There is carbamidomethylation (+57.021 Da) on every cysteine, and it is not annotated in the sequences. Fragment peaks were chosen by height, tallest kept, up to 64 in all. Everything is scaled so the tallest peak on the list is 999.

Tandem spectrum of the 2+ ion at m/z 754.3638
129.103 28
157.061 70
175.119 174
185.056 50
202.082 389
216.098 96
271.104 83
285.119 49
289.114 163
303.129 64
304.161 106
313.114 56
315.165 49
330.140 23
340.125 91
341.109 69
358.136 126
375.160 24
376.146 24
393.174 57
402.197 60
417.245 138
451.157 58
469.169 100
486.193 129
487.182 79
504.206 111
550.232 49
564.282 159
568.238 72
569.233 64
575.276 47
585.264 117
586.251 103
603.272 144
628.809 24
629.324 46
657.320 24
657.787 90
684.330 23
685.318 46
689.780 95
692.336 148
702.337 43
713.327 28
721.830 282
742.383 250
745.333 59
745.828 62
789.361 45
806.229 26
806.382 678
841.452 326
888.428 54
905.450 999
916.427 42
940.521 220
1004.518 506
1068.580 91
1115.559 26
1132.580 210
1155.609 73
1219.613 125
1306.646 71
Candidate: SNSSQVVNQM(+15.99)LER
Reliability: 99%
Modified residues: oxidation on M10
Formula: C59H102N20O24S
Theoretical neutral mass: 1506.7097 Da
Cleavages seen: 11 of 12
Protein match: Aldehyde dehydrogenase family 3 member B2 (ALDH3B2, P48448)
Residues: 287-299
Organism: Homo sapiens
Neutral mass: 1506.713 Da
Order not shown by the fragments: S1-N2
Fragment assignments: 175.119 (y_1+); 185.056 (b_2-NH3+); 202.082 (b_2+); 216.098 (SQ internal); 271.104 (b_3-H2O+); 285.119 (SSQ-H2O internal); 289.114 (b_3+); 303.129 (SSQ internal); 304.161 (y_2+); 315.165 (SQV internal); 358.136 (b_4-H2O+); 376.146 (b_4+); 402.197 (SSQV internal); 417.245 (y_3+); 486.193 (b_5-H2O+); 487.182 (b_5-NH3+); 504.206 (b_5+); 564.282 (y_4+); 575.276 (a_6+); 585.264 (b_6-H2O+); 586.251 (b_6-NH3+); 603.272 (b_6+); 684.330 (b_7-H2O+); 685.318 (b_7-NH3+); 692.336 (y_5+); 702.337 (b_7+); 742.383 (y_6-CH4SO+); 789.361 (y_6-NH3+); 806.382 (y_6+); 841.452 (y_7-CH4SO+); 888.428 (y_7-NH3+); 905.450 (y_7+); 940.521 (y_8-CH4SO+); 1004.518 (y_8+); 1068.580 (y_9-CH4SO+); 1115.559 (y_9-NH3+); 1132.580 (y_9+); 1155.609 (y_10-CH4SO+); 1219.613 (y_10+); 1306.646 (y_11+)

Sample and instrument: The sample was sourced from Homo sapiens. The data were collected using HCD fragmentation.